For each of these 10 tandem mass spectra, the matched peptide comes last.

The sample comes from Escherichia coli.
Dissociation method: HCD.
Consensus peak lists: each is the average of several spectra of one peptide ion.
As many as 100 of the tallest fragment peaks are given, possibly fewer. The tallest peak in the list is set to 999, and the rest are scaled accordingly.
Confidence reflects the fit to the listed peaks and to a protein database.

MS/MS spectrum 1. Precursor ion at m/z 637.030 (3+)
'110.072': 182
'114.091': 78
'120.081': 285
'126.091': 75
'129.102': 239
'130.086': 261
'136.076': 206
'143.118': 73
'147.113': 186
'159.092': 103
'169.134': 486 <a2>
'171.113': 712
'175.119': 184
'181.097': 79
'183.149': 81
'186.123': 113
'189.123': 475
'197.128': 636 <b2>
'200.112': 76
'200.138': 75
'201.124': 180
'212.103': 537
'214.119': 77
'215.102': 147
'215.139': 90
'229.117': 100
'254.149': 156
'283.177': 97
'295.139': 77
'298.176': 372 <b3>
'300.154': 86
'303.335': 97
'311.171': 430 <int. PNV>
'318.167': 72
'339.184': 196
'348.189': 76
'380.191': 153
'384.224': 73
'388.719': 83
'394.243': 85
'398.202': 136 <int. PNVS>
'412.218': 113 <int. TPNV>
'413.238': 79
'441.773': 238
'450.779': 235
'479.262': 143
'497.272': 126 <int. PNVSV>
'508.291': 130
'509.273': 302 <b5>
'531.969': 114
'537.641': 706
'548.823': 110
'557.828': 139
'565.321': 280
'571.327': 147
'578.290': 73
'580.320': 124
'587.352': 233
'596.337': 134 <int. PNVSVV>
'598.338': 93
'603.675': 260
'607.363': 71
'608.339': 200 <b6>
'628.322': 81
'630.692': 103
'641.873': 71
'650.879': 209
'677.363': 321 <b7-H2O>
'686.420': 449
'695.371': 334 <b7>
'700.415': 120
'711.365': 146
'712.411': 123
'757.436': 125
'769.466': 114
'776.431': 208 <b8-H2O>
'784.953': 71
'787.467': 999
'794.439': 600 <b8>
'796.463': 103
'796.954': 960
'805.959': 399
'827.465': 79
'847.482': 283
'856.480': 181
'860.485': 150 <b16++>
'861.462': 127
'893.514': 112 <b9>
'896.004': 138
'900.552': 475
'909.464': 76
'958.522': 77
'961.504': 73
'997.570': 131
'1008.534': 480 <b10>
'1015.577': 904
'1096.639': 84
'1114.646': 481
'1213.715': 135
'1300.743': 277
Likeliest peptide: VPTPNVSVVDLTVRLEK[Carbamyl]
Estimated probability: 95%
Also possible: nothing close
Residues the ladder does not order: V1-P2, P4-N5, L11-E16

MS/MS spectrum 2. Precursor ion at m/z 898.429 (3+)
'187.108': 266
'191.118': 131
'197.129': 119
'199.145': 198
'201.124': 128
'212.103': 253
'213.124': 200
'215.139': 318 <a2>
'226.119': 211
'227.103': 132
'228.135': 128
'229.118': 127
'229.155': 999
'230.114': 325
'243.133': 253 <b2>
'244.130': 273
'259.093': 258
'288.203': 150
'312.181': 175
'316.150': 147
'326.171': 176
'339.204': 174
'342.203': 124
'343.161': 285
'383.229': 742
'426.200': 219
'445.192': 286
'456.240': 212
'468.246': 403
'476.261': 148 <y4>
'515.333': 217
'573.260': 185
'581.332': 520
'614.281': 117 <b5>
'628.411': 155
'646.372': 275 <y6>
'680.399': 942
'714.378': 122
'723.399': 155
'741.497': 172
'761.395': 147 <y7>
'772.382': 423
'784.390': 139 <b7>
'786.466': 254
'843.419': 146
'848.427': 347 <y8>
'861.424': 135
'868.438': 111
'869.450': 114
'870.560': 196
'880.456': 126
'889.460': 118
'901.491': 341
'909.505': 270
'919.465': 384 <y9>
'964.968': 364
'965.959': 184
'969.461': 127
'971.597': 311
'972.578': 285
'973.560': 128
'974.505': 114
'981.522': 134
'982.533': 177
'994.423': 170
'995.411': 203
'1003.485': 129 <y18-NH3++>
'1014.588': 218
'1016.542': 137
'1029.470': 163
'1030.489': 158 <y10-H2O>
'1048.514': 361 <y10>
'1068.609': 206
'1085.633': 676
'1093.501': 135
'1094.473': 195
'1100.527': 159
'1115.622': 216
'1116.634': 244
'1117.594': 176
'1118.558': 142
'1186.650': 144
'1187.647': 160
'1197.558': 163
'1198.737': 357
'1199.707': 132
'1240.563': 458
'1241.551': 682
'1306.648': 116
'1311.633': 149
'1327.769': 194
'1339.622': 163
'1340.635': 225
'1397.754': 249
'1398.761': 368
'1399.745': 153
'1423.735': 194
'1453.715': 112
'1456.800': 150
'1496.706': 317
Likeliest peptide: IENQEGLNNFDEIL[Oxidation]EASDGIMVAR
Estimated probability: 90%
Also possible: nothing close
Residues the ladder does not order: I1-E2, N3-E5, G6-L7, N8-L14, G19-I20, M21-R24

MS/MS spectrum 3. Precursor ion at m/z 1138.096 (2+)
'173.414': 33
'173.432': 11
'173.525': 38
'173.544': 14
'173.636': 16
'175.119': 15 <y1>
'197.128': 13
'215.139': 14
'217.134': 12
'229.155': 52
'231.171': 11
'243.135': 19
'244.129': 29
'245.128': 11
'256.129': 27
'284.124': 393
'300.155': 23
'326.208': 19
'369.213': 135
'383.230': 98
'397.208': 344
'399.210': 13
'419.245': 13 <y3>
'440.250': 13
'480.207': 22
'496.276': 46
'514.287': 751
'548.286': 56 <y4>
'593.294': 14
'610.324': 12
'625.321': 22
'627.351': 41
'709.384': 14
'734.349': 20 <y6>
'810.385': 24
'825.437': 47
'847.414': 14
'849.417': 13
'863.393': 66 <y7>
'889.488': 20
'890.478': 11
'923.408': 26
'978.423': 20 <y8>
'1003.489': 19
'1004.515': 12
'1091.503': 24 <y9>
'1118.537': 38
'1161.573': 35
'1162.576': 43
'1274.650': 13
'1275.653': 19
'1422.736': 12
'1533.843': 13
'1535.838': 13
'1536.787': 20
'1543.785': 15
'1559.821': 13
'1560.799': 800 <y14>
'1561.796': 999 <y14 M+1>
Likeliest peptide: GTLDLSKLSGLVLDEADEMLR
Estimated probability: 90%
Also possible: nothing close
Residues the ladder does not order: G1-K7, L8-V12, A16-D17, M19-L20

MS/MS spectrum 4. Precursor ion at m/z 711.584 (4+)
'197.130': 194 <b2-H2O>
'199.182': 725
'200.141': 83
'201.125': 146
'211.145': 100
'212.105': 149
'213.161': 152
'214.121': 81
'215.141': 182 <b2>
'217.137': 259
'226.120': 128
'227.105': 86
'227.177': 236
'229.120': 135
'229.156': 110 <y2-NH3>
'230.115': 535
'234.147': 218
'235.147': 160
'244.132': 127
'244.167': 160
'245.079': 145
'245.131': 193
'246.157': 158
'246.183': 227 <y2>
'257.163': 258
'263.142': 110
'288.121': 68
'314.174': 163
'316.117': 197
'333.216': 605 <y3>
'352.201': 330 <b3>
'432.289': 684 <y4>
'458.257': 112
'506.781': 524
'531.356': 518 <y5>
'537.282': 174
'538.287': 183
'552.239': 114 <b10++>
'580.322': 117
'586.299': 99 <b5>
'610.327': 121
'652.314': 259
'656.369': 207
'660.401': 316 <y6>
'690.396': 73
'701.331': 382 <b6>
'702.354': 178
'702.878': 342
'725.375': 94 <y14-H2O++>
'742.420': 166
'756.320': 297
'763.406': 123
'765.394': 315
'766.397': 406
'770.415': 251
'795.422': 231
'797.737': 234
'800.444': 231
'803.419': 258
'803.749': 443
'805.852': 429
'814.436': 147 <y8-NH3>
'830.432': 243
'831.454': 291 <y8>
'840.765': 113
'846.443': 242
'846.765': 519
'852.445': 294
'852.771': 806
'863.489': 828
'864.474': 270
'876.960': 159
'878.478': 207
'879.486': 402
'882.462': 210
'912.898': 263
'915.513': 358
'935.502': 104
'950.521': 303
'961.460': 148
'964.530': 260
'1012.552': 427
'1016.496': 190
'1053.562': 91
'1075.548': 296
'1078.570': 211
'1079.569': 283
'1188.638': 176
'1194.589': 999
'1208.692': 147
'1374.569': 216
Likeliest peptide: TIHSFDPCMACAVHVVDADGNEVVSVK
Estimated probability: 90%
Also possible: nothing close
Residues the ladder does not order: T1-I2, S4-F5, P7-A10, C11-D19, G20-N21, V26-K27

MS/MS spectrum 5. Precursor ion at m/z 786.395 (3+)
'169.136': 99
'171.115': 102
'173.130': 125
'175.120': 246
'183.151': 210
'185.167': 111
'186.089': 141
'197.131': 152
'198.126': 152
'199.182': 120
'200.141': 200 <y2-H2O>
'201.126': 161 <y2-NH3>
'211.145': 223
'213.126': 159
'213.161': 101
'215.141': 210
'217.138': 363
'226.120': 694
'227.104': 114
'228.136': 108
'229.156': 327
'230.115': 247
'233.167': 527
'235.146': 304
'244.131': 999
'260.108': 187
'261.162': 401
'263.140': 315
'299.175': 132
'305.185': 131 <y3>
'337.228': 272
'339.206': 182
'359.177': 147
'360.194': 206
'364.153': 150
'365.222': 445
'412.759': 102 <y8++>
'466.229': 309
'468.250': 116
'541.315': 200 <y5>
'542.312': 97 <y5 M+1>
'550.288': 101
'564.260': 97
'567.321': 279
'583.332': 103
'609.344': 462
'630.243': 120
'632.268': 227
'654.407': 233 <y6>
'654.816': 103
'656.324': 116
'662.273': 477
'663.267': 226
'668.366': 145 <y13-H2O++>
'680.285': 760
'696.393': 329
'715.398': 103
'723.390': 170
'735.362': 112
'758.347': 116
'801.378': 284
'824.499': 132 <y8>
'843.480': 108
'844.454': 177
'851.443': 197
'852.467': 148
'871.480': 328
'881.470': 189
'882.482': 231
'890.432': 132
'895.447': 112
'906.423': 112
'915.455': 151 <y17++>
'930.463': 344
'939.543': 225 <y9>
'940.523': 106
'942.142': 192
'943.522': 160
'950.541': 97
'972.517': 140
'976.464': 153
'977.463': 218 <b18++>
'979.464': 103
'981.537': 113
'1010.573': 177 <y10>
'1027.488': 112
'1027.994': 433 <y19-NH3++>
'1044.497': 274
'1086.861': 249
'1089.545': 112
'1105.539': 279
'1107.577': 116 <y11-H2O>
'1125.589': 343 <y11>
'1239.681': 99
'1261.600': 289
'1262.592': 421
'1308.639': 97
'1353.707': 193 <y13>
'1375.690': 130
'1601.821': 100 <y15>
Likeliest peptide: GMPQ[Deamidated]IEVTFDIDADGILHVSAK
Estimated probability: 90%
Also possible: nothing close
Residues the ladder does not order: G1-I5, E6-V7, T8-F9, D10-I11, G15-I16, S20-K22

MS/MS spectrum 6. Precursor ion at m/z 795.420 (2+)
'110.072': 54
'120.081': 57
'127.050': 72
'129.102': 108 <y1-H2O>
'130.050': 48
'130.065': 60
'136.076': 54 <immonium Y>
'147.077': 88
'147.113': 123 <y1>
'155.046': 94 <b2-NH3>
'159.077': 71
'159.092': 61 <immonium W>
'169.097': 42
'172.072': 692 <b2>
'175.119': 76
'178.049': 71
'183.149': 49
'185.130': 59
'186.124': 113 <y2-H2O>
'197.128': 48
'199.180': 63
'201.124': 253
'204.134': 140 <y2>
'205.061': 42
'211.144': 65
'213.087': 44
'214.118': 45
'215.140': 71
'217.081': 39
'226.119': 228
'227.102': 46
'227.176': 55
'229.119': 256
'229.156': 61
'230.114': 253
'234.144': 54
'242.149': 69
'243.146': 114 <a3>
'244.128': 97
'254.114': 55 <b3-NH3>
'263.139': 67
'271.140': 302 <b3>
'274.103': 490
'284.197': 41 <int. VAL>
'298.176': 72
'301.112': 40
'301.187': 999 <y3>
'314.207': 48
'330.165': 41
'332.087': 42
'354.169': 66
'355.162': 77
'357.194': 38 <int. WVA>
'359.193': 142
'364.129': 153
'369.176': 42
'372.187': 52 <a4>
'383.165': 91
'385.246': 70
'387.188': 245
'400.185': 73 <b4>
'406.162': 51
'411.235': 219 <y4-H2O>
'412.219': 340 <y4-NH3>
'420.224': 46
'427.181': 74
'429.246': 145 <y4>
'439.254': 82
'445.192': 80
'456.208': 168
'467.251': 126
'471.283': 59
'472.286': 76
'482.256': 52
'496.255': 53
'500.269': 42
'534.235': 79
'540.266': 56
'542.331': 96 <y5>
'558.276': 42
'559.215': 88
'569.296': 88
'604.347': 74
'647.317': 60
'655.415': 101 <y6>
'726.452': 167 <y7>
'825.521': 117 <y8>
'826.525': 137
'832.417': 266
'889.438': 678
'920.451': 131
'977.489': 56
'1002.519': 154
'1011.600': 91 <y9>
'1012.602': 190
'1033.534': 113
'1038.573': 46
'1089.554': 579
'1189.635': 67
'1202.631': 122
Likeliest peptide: GNVEY[Oxidation]WVALIQPGK
Estimated probability: 99%
Also possible: nothing close
Residues the ladder does not order: G1-N2

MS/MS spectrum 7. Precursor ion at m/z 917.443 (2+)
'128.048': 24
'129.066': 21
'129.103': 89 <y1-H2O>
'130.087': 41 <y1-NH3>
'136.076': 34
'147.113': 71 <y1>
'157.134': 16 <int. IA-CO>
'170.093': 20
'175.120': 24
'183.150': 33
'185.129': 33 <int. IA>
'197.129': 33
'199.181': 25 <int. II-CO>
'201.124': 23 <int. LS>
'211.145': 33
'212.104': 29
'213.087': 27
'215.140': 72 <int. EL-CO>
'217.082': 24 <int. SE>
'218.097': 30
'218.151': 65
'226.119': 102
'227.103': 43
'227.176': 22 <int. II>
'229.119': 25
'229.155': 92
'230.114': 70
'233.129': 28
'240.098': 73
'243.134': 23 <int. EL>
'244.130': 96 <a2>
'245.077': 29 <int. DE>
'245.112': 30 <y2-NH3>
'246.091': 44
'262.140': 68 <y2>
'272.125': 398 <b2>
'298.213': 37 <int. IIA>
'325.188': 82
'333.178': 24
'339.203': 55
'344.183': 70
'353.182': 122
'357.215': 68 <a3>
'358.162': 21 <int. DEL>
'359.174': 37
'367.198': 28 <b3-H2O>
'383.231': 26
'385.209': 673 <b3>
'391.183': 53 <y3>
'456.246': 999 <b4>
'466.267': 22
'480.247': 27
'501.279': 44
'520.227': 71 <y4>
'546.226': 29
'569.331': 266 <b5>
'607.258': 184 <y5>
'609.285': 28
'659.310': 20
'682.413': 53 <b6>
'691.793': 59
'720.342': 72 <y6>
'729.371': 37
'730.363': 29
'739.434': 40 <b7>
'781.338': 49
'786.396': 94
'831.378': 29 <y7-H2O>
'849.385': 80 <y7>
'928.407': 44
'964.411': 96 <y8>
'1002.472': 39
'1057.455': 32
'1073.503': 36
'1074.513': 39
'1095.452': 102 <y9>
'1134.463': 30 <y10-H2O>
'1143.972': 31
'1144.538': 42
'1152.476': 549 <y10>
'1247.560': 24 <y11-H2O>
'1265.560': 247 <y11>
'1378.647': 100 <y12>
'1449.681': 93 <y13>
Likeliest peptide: [Carbamyl]-DIIAILGMDELSEEDK
Estimated probability: 99%
Also possible: nothing close
Residues the ladder does not order: D1-I2

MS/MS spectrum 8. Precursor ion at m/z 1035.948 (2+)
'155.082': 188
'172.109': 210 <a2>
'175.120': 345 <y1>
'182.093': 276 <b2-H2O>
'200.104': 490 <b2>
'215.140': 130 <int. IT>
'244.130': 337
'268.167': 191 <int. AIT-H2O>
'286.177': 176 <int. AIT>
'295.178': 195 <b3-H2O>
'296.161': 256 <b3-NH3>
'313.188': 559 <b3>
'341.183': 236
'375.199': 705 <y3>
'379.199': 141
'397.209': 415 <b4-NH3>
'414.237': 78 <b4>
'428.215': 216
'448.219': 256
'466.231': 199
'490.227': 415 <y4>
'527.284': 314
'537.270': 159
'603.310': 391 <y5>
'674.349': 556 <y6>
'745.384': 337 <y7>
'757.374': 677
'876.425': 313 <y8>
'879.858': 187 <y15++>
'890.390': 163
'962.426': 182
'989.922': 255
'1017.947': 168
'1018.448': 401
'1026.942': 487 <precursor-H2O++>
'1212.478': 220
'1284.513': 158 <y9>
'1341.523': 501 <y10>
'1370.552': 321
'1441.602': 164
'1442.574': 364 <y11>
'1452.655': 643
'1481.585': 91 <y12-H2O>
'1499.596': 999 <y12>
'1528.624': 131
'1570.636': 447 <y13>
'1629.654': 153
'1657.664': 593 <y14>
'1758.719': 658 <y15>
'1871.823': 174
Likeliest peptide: QAITSAGTGC[Glutathione]MAALDAER
Estimated probability: 99%
Also possible: nothing close
Residues the ladder does not order: Q1-A2, A16-E17

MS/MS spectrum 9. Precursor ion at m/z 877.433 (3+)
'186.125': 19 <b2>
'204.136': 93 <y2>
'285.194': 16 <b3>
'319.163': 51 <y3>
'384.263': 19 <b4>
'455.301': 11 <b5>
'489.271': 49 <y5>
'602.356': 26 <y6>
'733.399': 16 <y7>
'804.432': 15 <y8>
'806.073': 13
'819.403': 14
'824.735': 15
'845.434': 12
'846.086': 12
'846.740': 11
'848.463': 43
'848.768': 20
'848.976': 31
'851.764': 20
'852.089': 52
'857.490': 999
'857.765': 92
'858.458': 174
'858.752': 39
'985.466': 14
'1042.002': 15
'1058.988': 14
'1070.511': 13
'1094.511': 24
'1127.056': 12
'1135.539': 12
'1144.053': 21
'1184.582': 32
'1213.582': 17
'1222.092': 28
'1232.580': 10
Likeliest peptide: KGVVACSAGNHAQGVSLSC[Carbamidomethyl]AMLGIDGK
Estimated probability: 90%
Also possible: nothing close
Residues the ladder does not order: K1-G2, C6-C19, G23-I24, G26-K27

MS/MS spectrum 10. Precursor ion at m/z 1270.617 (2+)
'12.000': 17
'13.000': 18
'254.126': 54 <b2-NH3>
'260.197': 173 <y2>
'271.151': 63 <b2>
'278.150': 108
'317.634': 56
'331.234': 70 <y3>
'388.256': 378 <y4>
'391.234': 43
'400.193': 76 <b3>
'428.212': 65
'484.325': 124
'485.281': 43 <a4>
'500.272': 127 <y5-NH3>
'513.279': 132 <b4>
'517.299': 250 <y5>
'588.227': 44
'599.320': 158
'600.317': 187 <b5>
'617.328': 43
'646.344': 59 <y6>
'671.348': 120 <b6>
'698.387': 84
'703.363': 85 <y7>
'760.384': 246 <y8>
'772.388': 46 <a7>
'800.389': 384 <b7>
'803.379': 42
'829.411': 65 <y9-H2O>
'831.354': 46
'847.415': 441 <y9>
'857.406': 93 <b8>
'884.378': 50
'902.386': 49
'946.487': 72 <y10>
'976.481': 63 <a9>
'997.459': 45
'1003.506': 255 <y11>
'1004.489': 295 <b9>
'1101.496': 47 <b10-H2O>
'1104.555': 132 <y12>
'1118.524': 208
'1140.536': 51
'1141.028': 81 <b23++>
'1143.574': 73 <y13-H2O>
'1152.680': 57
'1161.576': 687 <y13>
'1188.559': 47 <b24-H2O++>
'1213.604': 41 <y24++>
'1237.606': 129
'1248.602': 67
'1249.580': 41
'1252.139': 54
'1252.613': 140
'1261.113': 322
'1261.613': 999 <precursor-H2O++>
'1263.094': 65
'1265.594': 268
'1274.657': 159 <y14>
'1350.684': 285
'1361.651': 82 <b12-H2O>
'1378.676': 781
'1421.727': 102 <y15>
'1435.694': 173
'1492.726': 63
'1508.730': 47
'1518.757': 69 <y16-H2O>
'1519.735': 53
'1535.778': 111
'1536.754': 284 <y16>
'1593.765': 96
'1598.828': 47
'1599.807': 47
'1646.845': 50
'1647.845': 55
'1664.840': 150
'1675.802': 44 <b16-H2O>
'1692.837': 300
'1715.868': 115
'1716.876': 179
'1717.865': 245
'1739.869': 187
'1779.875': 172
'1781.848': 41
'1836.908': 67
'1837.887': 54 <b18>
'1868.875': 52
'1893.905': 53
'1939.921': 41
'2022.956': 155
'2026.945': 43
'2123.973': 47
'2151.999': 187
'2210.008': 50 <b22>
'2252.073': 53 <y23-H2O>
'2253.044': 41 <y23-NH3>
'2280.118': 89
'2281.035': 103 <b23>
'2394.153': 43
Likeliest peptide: NRELSAEGFN[Deamidated]FIGTGVSGGEEGALK
Estimated probability: 99%
Also possible: nothing close
Residues the ladder does not order: L24-K25